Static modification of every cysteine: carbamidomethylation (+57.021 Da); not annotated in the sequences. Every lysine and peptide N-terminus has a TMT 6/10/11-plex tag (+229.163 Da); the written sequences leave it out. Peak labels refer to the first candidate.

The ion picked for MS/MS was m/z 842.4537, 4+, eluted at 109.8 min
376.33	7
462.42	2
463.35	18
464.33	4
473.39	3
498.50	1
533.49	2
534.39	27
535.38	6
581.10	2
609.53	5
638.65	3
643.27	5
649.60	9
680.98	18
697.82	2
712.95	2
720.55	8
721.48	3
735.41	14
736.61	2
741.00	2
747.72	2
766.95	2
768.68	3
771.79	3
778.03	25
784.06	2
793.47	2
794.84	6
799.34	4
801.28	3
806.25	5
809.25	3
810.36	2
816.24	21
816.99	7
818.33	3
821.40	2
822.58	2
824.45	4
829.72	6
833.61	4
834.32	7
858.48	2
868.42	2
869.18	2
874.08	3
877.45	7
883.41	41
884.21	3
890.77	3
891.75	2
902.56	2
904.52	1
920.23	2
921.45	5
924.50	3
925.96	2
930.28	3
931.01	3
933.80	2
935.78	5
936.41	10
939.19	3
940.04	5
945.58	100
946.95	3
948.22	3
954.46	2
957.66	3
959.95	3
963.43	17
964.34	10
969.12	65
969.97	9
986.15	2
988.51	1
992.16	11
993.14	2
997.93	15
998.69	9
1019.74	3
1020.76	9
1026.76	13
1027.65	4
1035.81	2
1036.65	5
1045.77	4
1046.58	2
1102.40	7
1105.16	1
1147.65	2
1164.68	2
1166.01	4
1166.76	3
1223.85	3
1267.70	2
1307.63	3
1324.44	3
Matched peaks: 376.33: y1 | 463.35: y2 | 534.39: y3 | 720.55: y4 | 921.45: y6 | 1036.65: y7 | 858.48: y12^2+ | 649.60: b7^2+ | 1020.76: b14^2+ | 680.98: b14^3+ | 735.41: b15^3+ | 778.03: b16^3+ | 816.24: b17^3+ | 883.41: b19^3+ | 945.58: b20^3+ | 997.93: b22^3+ | 1026.76: y16-H2O^2+ | 969.12: b21^3+ or y21^3+ | 464.33: y2 13C | 535.38: y3 13C | 721.48: y4 13C
Top hit: TMQNVKHPVTGQFLYQDSNWASK
Confidence: confident, 99%
Next best: none
Modifications: only the fixed ones
Chemical formula: C143[13C]12H239N36[15N]3O42S
Calculated mass: 3365.7799 Da
Error: +1.7 ppm
Share of listed intensity explained: 59%
Cleavages seen: 10 of 22
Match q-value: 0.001

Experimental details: Biological source: Homo sapiens. Enzyme: trypsin. Spectra were acquired by CID fragmentation; the instrument was Orbitrap Fusion. MS2 resolution: low (0.5 m/z tolerance).